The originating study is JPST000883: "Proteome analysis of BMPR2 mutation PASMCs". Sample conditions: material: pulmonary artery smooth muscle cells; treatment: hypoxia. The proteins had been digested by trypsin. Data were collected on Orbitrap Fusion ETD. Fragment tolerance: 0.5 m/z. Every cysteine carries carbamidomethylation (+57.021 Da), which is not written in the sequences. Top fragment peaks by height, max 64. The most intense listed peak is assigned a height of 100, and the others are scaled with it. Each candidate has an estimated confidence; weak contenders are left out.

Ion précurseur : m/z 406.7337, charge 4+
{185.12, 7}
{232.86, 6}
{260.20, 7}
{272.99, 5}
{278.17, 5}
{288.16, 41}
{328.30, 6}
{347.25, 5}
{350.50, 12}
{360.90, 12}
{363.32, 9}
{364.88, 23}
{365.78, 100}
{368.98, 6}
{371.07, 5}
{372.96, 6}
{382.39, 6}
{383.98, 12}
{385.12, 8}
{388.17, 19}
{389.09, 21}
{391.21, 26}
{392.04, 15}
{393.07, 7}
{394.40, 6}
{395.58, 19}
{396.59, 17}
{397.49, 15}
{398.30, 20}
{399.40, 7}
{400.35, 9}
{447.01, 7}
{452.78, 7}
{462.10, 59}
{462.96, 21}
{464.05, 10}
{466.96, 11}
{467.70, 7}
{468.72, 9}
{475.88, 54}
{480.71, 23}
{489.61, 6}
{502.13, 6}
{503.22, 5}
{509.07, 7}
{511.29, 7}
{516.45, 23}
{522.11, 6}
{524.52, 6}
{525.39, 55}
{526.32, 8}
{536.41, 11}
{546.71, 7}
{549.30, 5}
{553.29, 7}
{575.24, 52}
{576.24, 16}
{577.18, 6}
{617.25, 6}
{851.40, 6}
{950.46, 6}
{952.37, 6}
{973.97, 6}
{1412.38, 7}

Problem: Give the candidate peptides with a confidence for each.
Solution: ALTGHLEEVVLAMLK
Probability: 0.99

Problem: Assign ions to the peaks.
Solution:
462.10  y4+
525.39  b10++
475.88  b9++
575.24  y5+
288.16  y5++
391.21  y3+
480.71  y13+++
516.45  y9++ or b10-H2O++
462.96  y4+ 13C
576.24  y5+ 13C
466.96  b9-H2O++
447.01  y12+++
185.12  b2+
260.20  y2+
617.25  b12++
950.46  b9+
851.40  b8+

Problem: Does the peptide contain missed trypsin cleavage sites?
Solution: No site was missed.

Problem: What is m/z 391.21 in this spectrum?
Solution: Peak at m/z 391.21, assigned y3+: the last 3 residues (MLK), charge 1+.